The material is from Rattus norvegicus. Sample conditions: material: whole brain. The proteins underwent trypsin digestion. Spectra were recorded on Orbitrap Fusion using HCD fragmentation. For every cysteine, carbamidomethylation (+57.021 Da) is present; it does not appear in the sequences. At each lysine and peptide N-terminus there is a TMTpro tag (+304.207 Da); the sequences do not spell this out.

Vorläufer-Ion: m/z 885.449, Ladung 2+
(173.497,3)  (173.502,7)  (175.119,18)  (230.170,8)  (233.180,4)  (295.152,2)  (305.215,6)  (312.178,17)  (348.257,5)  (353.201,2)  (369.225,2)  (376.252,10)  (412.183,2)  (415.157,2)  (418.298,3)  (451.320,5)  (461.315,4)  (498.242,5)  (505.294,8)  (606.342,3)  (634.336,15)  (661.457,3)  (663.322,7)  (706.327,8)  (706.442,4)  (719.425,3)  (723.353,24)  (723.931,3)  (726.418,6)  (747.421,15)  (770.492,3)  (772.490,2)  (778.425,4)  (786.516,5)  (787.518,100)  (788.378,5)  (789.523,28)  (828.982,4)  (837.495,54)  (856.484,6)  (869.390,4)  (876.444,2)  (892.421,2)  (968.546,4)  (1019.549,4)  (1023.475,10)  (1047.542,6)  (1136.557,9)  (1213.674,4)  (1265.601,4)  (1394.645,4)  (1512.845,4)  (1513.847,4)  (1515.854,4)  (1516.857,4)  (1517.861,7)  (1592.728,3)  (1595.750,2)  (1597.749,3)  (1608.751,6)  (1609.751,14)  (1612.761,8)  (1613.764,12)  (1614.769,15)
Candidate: AEELHYPQGEHR 0.99
Modifications: only the fixed ones
Explained intensity: 33%
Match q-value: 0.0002
Neutral mass: 1768.883 Da
Order not fixed by the main ion series: H5-Y6, P7-Q8, G9-E10
Matched peaks:
(173.497,3)(?)  (173.502,7)(?)  (175.119,18)(y_1)  (230.170,8)(?)  (233.180,4)(?)  (295.152,2)(y_2-NH3)  (305.215,6)(intact tag)  (312.178,17)(y_2)  (348.257,5)(a_1)  (353.201,2)(?)  (369.225,2)(?)  (376.252,10)(b_1)  (412.183,2)(int PQGE)  (415.157,2)(?)  (418.298,3)(?)  (451.320,5)(?)  (461.315,4)(?)  (498.242,5)(y_4)  (505.294,8)(b_2)  (606.342,3)(a_3)  (634.336,15)(b_3)  (661.457,3)(?)  (663.322,7)(?)  (706.327,8)(y_6-NH3)  (706.442,4)(?)  (719.425,3)(a_4)  (723.353,24)(y_6)  (723.931,3)(?)  (726.418,6)(?)  (747.421,15)(b_4)  (770.492,3)(?)  (772.490,2)(?)  (778.425,4)(?)  (786.516,5)(?)  (787.518,100)(?)  (788.378,5)(?)  (789.523,28)(?)  (828.982,4)(?)  (837.495,54)(?)  (856.484,6)(?)  (869.390,4)(y_7-NH3)  (876.444,2)(precursor-H2O++)  (892.421,2)(?)  (968.546,4)(?)  (1019.549,4)(a_6)  (1023.475,10)(y_8)  (1047.542,6)(b_6)  (1136.557,9)(y_9)  (1213.674,4)(?)  (1265.601,4)(y_10)  (1394.645,4)(y_11)  (1512.845,4)(?)  (1513.847,4)(?)  (1515.854,4)(?)  (1516.857,4)(?)  (1517.861,7)(?)  (1592.728,3)(?)  (1595.750,2)(?)  (1597.749,3)(?)  (1608.751,6)(?)  (1609.751,14)(?)  (1612.761,8)(?)  (1613.764,12)(?)  (1614.769,15)(?)